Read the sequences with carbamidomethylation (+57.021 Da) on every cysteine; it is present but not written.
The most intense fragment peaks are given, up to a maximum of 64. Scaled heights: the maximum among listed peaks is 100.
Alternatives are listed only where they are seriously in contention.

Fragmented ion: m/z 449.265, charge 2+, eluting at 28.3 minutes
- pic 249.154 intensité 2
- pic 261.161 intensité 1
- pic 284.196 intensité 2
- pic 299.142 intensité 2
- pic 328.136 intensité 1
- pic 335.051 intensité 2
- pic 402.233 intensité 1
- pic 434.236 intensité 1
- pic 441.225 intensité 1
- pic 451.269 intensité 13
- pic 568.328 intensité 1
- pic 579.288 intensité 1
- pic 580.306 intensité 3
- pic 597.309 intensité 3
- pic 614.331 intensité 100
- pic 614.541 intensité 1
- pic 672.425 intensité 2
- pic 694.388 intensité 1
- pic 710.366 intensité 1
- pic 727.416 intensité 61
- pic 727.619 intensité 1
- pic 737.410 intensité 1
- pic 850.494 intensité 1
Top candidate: GLIYYLR (0.95)
Mods: none
Calculated mass: 896.5120 Da
Bonds covered: 3 of 6
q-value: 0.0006
Stretches of unproven order: G1-L2, Y5-R7
Fragment annotation:
451.27	y3
614.33	y4
727.42	y5
284.20	b3
434.24	y3-NH3
597.31	y4-NH3

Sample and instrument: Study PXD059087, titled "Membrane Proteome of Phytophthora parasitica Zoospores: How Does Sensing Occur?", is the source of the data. Sampled organism(s): Phytophthora nicotianae. Conditions of this sample: material: zoospore flagella membrane fraction; time: zoospore stage; medium: V8 liquid medium, then 2% water agar for 7 days, zoospores released in water; extract: membrane-enriched (Mem-PER), SDS-PAGE gel band in-gel tryptic digest. The proteins underwent trypsin digestion. Note that the instrument was timsTOF Pro.